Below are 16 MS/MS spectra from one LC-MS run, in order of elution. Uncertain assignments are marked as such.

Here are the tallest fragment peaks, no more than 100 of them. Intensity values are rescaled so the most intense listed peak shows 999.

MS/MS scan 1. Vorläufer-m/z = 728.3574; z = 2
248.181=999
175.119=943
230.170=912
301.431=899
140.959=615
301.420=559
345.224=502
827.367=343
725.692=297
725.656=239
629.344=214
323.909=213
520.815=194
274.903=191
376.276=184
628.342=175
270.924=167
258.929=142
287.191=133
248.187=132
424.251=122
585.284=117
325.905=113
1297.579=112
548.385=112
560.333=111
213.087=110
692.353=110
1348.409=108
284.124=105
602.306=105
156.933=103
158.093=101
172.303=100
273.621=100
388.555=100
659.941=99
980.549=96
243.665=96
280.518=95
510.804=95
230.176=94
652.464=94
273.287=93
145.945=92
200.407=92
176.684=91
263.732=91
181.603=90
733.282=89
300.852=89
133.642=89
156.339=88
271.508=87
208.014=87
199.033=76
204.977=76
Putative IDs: {"[TMT6plex]-GHC[Carbamidomethyl]QDAPDAVR selected as M+1": 0.99}
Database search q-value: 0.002
Organism: Mus musculus
Interpreted peaks: y1 = 175.12; intact tag = 230.17; y3 = 345.22; b5 = 827.37; y6 13C = 629.34; y6 = 628.34; b1 = 287.19; b2 = 424.25; y1-NH3 = 158.09

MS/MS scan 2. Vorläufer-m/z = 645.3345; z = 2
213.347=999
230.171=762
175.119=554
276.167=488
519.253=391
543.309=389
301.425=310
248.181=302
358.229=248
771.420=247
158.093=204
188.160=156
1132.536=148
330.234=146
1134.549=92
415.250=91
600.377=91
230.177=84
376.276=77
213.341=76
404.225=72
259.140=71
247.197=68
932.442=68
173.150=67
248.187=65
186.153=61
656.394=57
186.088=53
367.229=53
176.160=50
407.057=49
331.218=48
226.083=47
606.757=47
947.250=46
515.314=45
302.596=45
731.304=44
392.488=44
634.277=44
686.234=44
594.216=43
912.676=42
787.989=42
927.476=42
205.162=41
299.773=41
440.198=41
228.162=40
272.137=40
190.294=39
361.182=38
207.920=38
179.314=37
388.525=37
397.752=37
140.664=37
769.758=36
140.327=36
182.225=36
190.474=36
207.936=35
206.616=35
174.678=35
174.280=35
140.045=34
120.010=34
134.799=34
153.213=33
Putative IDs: {"[TMT6plex]-QGQIDN[Deamidated]QTR": 0.55, "[TMT6plex]-QGQIDNQ[Deamidated]TR": 0.45}
Organism: Mus musculus
Interpreted peaks (top candidate): intact tag = 230.17; y1 = 175.12; y2 = 276.17; y4 = 519.25; b3 = 543.31; b1 = 358.23; b5 = 771.42; y1-NH3 = 158.09; a1 = 330.23; b2 = 415.25; y3 = 404.23; y2-NH3 = 259.14; y8 = 932.44; b4 = 656.39; a3 = 515.31; y5 = 634.28

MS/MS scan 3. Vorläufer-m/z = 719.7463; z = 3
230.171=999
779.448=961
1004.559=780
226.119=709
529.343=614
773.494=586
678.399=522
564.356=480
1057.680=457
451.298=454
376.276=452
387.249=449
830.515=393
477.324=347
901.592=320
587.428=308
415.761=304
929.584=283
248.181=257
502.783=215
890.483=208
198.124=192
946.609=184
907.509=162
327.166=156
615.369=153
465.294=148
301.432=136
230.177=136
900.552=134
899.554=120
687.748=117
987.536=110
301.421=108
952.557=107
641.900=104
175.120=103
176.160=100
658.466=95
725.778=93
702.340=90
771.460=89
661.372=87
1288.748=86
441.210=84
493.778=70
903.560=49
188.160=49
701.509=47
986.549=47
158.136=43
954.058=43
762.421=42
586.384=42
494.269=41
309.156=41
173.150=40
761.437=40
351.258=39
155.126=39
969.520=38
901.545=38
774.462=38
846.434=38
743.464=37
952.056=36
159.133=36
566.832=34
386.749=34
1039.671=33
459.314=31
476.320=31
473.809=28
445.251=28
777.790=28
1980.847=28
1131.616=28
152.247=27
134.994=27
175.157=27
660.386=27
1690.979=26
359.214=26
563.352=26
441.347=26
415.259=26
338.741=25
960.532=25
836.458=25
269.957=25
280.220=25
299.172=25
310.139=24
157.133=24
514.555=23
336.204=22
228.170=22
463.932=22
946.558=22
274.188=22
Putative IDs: no peptide assigned

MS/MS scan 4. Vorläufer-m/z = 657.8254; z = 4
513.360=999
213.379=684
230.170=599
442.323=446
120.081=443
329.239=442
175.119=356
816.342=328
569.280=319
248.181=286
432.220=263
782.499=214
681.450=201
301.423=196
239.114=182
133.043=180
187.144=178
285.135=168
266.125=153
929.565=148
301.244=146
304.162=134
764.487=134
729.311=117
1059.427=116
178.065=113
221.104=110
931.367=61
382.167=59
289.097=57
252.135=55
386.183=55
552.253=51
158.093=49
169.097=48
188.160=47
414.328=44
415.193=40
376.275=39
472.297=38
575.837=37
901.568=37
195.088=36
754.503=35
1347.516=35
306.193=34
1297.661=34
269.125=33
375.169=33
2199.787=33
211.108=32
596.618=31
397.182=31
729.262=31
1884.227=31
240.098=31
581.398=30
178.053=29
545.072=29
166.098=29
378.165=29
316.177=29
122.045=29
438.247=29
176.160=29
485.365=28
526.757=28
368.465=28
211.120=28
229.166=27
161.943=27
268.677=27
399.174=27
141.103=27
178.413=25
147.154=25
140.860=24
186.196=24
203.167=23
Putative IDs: {"[TMT6plex]-VIAPATFHTIC[Carbamidomethyl]QQDSC[Carbamidomethyl]HQER selected as M+1": 0.99}
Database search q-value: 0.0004
Organism: Mus musculus
Interpreted peaks: b3 = 513.36; intact tag = 230.17; b2 = 442.32; immonium F = 120.08; b1 = 329.24; y1 = 175.12; y6 = 816.34; y4 = 569.28; y3 = 432.22; b6 = 782.50; b5 = 681.45; internal HT = 239.11; immonium C(cam) = 133.04; internal FH = 285.14; internal HQ = 266.13; b7 = 929.57; a1 = 301.24; y2 = 304.16; b6-H2O = 764.49; y5 = 729.31; y8 = 1059.43; internal HT-H2O = 221.10; y7 = 931.37; internal C[Carbamidomethyl]Q = 289.10; internal TFH = 386.18; y4-NH3 = 552.25; y1-NH3 = 158.09; internal AP = 169.10; a2 = 414.33; y3-NH3 = 415.19; a7 = 901.57; a6 = 754.50; y10 = 1347.52; internal TIC[Carbamidomethyl] = 375.17; a3 = 485.37; internal HT-CO = 211.12; internal AP-CO = 141.10

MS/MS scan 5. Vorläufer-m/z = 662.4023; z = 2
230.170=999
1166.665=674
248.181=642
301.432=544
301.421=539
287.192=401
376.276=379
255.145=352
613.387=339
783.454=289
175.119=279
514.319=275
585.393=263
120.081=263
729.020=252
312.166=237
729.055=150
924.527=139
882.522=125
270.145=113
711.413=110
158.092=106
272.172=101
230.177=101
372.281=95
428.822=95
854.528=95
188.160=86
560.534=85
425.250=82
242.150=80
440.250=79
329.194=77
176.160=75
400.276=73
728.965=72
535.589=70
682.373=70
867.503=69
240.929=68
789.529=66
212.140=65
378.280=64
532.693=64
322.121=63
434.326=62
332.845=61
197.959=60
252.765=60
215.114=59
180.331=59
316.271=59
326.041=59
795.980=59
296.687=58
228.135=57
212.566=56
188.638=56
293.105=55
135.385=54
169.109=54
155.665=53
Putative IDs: {"[TMT6plex]-GIGGVP[Oxidation]GVLGPR": 0.75}
Interpreted peaks: intact tag = 230.17; b1 = 287.19; y2-NH3 = 255.15; b5 = 613.39; b7 = 783.45; y1 = 175.12; b4 = 514.32; a5 = 585.39; y3-NH3 = 312.17; y10 = 924.53; b8 = 882.52; internal GVP[Oxidation] = 270.15; y7 = 711.41; y1-NH3 = 158.09; y2 = 272.17; a2 = 372.28; a8 = 854.53; y4-NH3 = 425.25; internal P[Oxidation]GVLG = 440.25; y3 = 329.19; b2 = 400.28; y9 = 867.50; internal IGG = 228.14

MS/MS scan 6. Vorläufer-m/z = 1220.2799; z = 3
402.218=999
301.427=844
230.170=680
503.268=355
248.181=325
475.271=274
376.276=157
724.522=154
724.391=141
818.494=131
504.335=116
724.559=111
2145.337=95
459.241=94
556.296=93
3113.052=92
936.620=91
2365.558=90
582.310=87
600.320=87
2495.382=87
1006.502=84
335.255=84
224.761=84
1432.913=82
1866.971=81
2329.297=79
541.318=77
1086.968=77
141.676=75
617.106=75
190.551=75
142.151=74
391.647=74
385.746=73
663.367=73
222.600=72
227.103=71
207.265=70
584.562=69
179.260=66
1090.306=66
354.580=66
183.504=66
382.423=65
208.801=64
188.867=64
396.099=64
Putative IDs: {"[TMT6plex]-GDTPPPETITDTNLETPSDTERQDQSVQK[TMT6plex] selected as M+1": 0.85}
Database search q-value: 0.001
Organism: Mus musculus
Interpreted peaks: b2 = 402.22; intact tag = 230.17; b3 = 503.27; a3 = 475.27; y1 = 376.28; y10++ = 724.39; y5 = 818.49; y2 = 504.34; b4-H2O = 582.31; b4 = 600.32; b8-H2O = 1006.50

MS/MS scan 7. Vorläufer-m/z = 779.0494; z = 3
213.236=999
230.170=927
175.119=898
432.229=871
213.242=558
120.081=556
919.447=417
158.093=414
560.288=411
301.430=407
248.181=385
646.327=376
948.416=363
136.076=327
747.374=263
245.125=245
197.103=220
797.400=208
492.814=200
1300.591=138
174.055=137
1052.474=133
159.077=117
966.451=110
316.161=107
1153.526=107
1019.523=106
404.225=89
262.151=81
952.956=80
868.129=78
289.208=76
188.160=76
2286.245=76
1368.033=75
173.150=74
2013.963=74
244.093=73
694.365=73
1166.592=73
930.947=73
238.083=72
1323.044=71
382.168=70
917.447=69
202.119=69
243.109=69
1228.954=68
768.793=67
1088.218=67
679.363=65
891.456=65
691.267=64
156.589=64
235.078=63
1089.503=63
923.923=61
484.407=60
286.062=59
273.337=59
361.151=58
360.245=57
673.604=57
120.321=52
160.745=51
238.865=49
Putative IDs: {"[TMT6plex]-SDQYGRVFTSW[Dioxidation]TGGGAAASR": 0.90}
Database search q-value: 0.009
Organism: Achromobacter lyticus
Interpreted peaks: intact tag = 230.17; y1 = 175.12; b2 = 432.23; immonium F = 120.08; b6-NH3 = 919.45; y1-NH3 = 158.09; b3 = 560.29; y8 = 646.33; y10-NH3 = 948.42; immonium Y = 136.08; y9 = 747.37; y2-NH3 = 245.13; y13 = 1300.59; y11 = 1052.47; internal TG = 159.08; b16++ = 966.45; y3-NH3 = 316.16; y12 = 1153.53; y4 = 404.23; y2 = 262.15; a1 = 289.21; internal DQ = 244.09; b15++ = 930.95; internal GGGA = 243.11

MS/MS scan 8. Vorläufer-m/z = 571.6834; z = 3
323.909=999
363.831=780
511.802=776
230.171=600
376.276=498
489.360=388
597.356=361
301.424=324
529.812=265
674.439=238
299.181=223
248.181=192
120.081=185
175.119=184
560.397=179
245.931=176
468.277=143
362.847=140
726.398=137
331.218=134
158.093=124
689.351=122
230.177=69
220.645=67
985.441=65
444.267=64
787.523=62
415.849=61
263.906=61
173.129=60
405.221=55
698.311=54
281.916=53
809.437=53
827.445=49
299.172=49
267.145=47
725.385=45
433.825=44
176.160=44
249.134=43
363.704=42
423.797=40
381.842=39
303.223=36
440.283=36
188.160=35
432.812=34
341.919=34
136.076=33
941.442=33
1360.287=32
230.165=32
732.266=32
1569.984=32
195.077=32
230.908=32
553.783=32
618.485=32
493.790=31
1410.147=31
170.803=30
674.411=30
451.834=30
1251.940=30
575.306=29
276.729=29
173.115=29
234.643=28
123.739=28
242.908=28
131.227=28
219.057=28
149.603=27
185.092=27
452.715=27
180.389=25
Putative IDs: unknown

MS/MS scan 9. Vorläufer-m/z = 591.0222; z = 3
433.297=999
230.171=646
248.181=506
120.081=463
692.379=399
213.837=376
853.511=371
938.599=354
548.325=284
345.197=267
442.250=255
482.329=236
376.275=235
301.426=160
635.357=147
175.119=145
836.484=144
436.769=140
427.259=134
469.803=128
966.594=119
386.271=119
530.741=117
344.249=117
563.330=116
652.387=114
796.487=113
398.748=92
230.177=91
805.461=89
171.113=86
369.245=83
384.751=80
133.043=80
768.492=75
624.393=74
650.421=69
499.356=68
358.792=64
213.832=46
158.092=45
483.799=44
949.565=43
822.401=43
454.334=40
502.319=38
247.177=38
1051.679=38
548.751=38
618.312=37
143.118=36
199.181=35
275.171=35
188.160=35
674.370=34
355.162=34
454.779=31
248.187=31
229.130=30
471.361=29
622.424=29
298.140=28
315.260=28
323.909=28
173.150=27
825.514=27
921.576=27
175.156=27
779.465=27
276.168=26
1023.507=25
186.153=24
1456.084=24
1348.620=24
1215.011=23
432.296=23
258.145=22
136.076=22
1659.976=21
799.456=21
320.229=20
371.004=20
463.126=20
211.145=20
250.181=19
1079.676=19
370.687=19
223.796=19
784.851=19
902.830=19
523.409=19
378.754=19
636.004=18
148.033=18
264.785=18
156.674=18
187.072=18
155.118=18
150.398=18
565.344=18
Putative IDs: {"[TMT6plex]-RLPAEGLLGSN[Deamidated]GK[TMT6plex]": 0.99}
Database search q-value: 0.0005
Organism: Mus musculus
Interpreted peaks: y2 = 433.30; intact tag = 230.17; y5 = 692.38; b6 = 853.51; a7 = 938.60; y3 = 548.33; b2-NH3 = 482.33; y1 = 376.28; y4 = 635.36; b6-NH3 = 836.48; b6++ = 427.26; b7 = 966.59; b1 = 386.27; b5 = 796.49; b5++ = 398.75; y6 = 805.46; a5 = 768.49; b4-NH3 = 650.42; b2 = 499.36; b7++ = 483.80; b7-NH3 = 949.57; a8 = 1051.68; y5-H2O = 674.37; internal PAEG = 355.16; a2 = 471.36; internal PAE = 298.14; a6 = 825.51; b5-NH3 = 779.47; internal LGS = 258.15; b2++ = 250.18; b8 = 1079.68

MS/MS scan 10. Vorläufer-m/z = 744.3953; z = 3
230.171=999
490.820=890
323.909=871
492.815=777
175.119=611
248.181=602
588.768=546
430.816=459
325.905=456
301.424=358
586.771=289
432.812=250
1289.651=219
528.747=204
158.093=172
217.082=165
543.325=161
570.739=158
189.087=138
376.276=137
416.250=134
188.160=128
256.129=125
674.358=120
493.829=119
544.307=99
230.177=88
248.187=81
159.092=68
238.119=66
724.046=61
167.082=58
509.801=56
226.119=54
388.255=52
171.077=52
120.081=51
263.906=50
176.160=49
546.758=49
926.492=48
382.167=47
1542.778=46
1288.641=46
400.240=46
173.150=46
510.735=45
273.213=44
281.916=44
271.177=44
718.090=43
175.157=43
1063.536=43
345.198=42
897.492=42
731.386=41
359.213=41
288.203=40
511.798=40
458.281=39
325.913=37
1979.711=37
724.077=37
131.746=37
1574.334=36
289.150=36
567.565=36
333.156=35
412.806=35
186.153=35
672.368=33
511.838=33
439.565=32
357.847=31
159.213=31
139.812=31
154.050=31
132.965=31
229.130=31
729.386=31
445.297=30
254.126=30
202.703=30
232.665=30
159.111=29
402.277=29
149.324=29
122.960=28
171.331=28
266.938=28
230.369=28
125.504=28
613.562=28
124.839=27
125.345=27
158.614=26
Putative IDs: {"[TMT6plex]-WQQGGRPQGFQGMPSALR selected as M+1": 0.90}
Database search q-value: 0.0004
Organism: Mus musculus
Interpreted peaks: intact tag = 230.17; y1 = 175.12; y12 13C = 1289.65; y1-NH3 = 158.09; y5 = 543.33; b1 = 416.25; b2 = 544.31; immonium W = 159.09; a1 = 388.26; immonium F = 120.08; y12 = 1288.64; y2-NH3 = 271.18; y10 = 1063.54; y7 = 731.39; y2 = 288.20; b3 = 672.37; b4 = 729.39

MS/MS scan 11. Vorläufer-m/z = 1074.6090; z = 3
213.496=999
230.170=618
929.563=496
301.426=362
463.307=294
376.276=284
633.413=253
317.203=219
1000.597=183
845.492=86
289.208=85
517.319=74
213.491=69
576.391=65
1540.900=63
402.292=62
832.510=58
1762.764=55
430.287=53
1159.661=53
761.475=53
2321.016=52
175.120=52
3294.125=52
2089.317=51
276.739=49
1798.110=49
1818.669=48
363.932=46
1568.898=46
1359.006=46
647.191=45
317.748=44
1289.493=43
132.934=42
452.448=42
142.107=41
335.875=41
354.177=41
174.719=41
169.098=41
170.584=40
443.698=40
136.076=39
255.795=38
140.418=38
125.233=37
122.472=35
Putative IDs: {"[TMT6plex]-SISQTVTGRPLQAPPTSAAQAPAQGLSK[TMT6plex] selected as M+1": 0.98}
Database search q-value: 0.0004
Organism: Mus musculus
Interpreted peaks: intact tag = 230.17; y7 = 929.56; y2 = 463.31; y1 = 376.28; y4 = 633.41; b1 = 317.20; y8 = 1000.60; b6 = 845.49; a1 = 289.21; b3 = 517.32; y3 = 576.39; a13 = 1540.90; a2 = 402.29; y6 = 832.51; b2 = 430.29; b9 = 1159.66; y5 = 761.48; b13 = 1568.90; internal PAQG = 354.18; internal AP = 169.10

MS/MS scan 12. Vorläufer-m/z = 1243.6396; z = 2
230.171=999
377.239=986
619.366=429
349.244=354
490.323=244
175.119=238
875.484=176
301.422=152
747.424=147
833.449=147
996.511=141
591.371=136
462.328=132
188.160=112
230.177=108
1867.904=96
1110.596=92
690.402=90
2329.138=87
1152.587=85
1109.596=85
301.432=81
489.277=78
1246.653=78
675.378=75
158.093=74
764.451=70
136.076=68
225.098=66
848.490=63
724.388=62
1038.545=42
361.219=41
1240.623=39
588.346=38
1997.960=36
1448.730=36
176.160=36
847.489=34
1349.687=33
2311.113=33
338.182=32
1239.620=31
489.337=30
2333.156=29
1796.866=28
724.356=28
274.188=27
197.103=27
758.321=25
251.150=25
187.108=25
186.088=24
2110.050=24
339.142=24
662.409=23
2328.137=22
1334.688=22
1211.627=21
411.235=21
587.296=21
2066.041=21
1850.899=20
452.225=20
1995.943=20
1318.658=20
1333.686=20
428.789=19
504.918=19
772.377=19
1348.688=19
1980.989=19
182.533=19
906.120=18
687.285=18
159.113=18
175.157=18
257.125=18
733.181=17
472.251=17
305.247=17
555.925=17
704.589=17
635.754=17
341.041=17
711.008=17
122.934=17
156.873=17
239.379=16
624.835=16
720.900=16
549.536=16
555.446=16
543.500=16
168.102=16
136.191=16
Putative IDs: {"[TMT6plex]-FIEAGQYNSHLYGTSVQSVR selected as M+1": 0.98}
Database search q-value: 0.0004
Organism: Mus musculus
Interpreted peaks: intact tag = 230.17; b1 = 377.24; b3 = 619.37; a1 = 349.24; b2 = 490.32; y1 = 175.12; b6 = 875.48; b5 = 747.42; y8 = 833.45; y9 = 996.51; a3 = 591.37; a2 = 462.33; y10 13C = 1110.60; b4 = 690.40; b8 = 1152.59; y10 = 1109.60; y4 = 489.28; y11 = 1246.65; y6 = 675.38; y1-NH3 = 158.09; immonium Y = 136.08; internal SH = 225.10; a6 13C = 848.49; b7 = 1038.55; y3 = 361.22; b9 13C = 1240.62; y5 = 588.35; a6 = 847.49; internal SHL = 338.18; b9 = 1239.62; y2 = 274.19; internal SH-CO = 197.10; internal HL = 251.15; internal SV = 187.11; internal GQ = 186.09; internal NSH = 339.14; a4 = 662.41; y12 13C = 1334.69; a9 = 1211.63; internal NSHL = 452.23; y18 = 1995.94; y12 = 1333.69; internal SV-CO = 159.11; internal AGQ = 257.13; y4-NH3 = 472.25

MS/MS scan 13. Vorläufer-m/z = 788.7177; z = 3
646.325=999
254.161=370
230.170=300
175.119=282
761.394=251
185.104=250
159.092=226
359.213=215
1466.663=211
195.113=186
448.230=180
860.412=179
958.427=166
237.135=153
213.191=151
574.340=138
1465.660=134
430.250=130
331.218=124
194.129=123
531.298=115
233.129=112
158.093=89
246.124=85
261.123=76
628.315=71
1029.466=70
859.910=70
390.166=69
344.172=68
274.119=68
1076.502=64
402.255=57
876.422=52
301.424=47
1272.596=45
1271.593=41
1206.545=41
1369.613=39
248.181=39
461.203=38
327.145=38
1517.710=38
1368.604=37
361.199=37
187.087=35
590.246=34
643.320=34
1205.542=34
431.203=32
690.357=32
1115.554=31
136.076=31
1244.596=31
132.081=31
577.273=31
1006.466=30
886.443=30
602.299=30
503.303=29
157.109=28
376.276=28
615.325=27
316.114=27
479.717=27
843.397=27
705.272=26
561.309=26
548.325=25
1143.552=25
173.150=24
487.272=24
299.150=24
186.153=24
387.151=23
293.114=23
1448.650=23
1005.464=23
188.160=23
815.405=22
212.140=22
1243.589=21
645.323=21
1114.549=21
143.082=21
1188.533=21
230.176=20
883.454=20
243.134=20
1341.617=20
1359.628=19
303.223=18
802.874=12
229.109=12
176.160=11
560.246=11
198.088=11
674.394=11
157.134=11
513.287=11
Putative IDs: {"[TMT6plex]-EATDPRPYEAEN[Deamidated]AIESWR": 0.99}
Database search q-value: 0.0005
Organism: Mus musculus
Interpreted peaks: b4 = 646.33; internal PR = 254.16; intact tag = 230.17; y1 = 175.12; y6 = 761.39; immonium W = 159.09; b1 = 359.21; y12 13C = 1466.66; y3 = 448.23; y12 = 1465.66; b2 = 430.25; a1 = 331.22; b3 = 531.30; internal PY-CO = 233.13; y1-NH3 = 158.09; internal SW-CO = 246.12; internal PY = 261.12; b4-H2O = 628.32; y14++ = 859.91; internal PYE = 390.17; y2-NH3 = 344.17; internal SW = 274.12; y9 = 1076.50; a2 = 402.26; y7 = 876.42; y10 13C = 1206.55; y11 13C = 1369.61; internal PYEA = 461.20; y11 = 1368.60; y2 = 361.20; internal PYEAE = 590.25; internal PRPYE = 643.32; y10 = 1205.54; y3-NH3 = 431.20; y5 = 690.36; immonium Y = 136.08; y4 = 577.27; a3 = 503.30; y1-H2O = 157.11; internal AEN[Deamidated] = 316.11; internal PYEAEN[Deamidated] = 705.27; internal AEN[Deamidated]A = 387.15; internal YE = 293.11; y8 = 1005.46; internal IE = 243.13; y13-NH3++ = 802.87; y4-NH3 = 560.25; b3-H2O = 513.29

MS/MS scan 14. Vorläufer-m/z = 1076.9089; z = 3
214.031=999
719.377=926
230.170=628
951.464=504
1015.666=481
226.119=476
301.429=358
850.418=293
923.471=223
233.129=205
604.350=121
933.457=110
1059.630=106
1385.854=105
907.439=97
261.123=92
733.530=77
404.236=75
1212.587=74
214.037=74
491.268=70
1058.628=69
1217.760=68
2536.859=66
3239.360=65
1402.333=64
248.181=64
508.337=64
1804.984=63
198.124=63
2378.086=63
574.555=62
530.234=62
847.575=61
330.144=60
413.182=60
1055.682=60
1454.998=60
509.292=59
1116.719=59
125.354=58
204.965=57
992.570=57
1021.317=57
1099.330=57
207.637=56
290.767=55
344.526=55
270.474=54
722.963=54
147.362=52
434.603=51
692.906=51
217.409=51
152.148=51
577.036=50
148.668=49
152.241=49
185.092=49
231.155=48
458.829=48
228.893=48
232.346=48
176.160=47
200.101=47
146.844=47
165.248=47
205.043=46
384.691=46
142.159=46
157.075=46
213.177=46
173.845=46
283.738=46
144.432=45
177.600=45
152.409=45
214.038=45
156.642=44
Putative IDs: {"[TMT6plex]-SSSLDMTPYSTPQMSPATTPANK[TMT6plex]K[TMT6plex] selected as M+1": 0.98}
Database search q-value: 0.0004
Organism: Mus musculus
Interpreted peaks: b5 = 719.38; intact tag = 230.17; b7 = 951.46; y5 = 1015.67; b6 = 850.42; a7 = 923.47; b4 = 604.35; b7-H2O = 933.46; y9 = 1385.85; y2 = 733.53; b2 = 404.24; b3 = 491.27; y7 = 1217.76; y5++ = 508.34; y3 = 847.58; y6 = 1116.72

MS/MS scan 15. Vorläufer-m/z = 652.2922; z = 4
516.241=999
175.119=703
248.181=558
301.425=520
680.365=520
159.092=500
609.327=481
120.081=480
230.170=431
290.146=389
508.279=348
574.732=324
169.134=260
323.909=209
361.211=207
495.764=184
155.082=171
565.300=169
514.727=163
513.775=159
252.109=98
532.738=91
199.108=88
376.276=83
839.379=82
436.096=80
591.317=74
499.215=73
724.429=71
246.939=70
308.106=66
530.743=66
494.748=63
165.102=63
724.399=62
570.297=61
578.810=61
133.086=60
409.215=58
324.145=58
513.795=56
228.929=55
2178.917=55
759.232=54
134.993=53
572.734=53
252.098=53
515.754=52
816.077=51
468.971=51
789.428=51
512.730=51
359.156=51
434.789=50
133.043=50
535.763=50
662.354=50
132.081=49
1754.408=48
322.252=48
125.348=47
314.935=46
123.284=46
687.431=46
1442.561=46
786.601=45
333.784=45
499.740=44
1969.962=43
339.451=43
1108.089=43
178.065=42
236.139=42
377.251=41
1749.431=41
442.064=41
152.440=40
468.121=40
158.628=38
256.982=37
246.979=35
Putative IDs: {"[TMT6plex]-MFTAHNGPVFC[Carbamidomethyl]C[Carbamidomethyl]DWHPEDR selected as M+1": 0.98}
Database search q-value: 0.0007
Organism: Mus musculus
Interpreted peaks: y4 = 516.24; y1 = 175.12; b4 = 680.37; immonium W = 159.09; b3 = 609.33; immonium F = 120.08; intact tag = 230.17; y2 = 290.15; b2 = 508.28; b1 = 361.21; internal GP = 155.08; internal HN = 252.11; y6 = 839.38; internal C[Carbamidomethyl]C[Carbamidomethyl]D = 436.10; b3-H2O = 591.32; y4-NH3 = 499.22; internal FC[Carbamidomethyl] = 308.11; b7++ = 494.75; b5++ = 409.22; internal WH = 324.15; immonium C(cam) = 133.04; b4-H2O = 662.35

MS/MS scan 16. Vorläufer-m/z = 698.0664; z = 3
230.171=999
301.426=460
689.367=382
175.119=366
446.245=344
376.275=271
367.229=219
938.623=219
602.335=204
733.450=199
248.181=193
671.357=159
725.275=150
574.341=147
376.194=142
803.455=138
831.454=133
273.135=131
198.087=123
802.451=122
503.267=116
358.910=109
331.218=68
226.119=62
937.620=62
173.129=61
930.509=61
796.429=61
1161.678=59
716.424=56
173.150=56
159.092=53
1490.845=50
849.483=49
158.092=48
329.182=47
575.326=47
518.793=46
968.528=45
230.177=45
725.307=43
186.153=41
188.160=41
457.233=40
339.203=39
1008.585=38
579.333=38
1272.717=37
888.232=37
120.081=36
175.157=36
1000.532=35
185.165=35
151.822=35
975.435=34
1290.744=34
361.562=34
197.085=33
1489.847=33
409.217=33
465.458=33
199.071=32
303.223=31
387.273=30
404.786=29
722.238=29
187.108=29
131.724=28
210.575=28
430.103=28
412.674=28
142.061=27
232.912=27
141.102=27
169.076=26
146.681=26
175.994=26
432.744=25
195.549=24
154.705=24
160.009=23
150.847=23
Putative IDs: {"[TMT6plex]-TDGVSIQSLIDSNRK[TMT6plex] selected as M+1": 0.99}
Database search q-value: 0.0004
Organism: Mus musculus
Interpreted peaks: intact tag = 230.17; b5 = 689.37; b2 = 446.25; y1 = 376.28; y4++ = 367.23; b4 = 602.34; y4 = 733.45; b5-H2O = 671.36; a4 = 574.34; b6 13C = 803.46; y5-NH3 = 831.45; b6 = 802.45; b3 = 503.27; b1 = 331.22; b7 = 930.51; y8 = 1161.68; y4-NH3 = 716.42; y11 13C = 1490.85; internal SIQ = 329.18; y9-NH3 = 1272.72; y11 = 1489.85; a1 = 303.22

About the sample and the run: The sample was sourced from Mus musculus. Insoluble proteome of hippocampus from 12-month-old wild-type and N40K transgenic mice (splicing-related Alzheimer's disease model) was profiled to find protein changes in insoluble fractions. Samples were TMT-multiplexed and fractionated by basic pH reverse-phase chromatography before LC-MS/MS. Sample conditions: run type: fraction series; material: hippocampus; time: 12 months of age; extract: RIPA-insoluble fraction (8 M urea, 2% SDS); tmt mix: wild type and N40K transgenic; fraction: 15. Proteins were cut into peptides with trypsin. Fragmentation: HCD; instrument: Q Exactive HF.